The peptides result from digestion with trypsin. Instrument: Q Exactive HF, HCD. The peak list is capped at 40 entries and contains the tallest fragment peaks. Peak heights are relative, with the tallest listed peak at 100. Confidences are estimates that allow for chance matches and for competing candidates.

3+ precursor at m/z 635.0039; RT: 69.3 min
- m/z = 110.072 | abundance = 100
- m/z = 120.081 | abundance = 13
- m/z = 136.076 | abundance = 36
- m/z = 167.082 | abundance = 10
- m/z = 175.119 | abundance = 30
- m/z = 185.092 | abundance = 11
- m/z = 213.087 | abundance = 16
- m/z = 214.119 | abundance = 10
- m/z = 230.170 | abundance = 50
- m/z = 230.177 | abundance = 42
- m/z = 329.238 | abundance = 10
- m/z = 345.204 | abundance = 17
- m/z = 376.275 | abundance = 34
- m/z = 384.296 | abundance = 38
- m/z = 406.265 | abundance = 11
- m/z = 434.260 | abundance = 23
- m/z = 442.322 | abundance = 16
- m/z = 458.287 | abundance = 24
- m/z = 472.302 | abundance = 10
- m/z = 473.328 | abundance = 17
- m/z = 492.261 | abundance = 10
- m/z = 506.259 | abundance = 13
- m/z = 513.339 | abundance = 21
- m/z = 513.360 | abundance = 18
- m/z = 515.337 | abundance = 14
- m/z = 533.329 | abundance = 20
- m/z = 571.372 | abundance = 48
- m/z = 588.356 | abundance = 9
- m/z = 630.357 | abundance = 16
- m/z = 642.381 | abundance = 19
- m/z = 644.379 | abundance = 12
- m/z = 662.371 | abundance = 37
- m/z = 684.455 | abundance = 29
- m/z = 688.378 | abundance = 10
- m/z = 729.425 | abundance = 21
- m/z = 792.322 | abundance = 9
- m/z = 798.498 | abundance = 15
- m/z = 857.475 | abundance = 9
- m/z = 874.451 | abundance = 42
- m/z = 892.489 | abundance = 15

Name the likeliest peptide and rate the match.
(tmt)-GFVEPDHYVVVGAQ(deam)R [very likely]

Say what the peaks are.
110.072 immonium H, 120.081 immonium F, 136.076 immonium Y, 175.119 y1, 185.092 internal-PD-CO, 213.087 internal-PD, 230.170 cleaved tag, 406.265 a2, 434.260 b2, 506.259 b7(2+), 533.329 b3, 630.357 y6, 662.371 b4, 729.425 y7, 874.451 b6, 892.489 y8

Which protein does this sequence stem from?
Transferrin receptor protein 1 (TFRC, P02786), residues 395 to 409.

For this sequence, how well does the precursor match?
m/z (calc) = 635.0019; error = +3.2 ppm.

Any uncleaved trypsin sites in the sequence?
No missed cleavages.

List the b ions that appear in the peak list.
b2, b3, b4, b6 and b7.